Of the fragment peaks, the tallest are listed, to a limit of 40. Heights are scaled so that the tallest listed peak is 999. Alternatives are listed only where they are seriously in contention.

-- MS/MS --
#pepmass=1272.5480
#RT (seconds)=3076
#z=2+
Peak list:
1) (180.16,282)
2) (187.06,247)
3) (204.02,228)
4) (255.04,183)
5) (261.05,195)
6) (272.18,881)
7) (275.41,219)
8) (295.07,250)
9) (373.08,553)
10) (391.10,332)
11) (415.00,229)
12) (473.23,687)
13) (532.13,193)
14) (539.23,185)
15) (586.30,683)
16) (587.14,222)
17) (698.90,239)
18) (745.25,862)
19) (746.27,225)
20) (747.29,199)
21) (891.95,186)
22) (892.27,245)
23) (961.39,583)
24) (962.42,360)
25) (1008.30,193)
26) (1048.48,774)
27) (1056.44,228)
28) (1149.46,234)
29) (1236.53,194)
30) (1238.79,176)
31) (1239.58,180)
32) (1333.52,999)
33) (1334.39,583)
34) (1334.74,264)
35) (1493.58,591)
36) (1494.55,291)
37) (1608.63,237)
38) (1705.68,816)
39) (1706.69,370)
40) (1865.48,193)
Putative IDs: {"SAIIM[Oxidation]M[Oxidation]C[Carbamidomethyl]PDC[Carbamidomethyl]PSTSPYDLSNPR": "almost certain"}
Chemical formula: C104H166N28O38S4
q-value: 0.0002
Peaks accounted for: 255.04 y2-NH3 or b3-NH3, 272.18 y2 or b3, 473.23 y4, 532.13 b5, 586.30 y5, 587.14 y5 isotope, 961.39 y8, 962.42 y8 isotope, 1048.48 y9, 1149.46 y10, 1236.53 y11, 1333.52 y12, 1334.39 y12 isotope, 1493.58 y13, 1494.55 y13 isotope, 1608.63 y14, 1705.68 y15, 1706.69 y15 isotope

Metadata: Peptides were produced with trypsin as the protease. Fragmentation mode: HCD. Fragment tolerance: 0.5 m/z.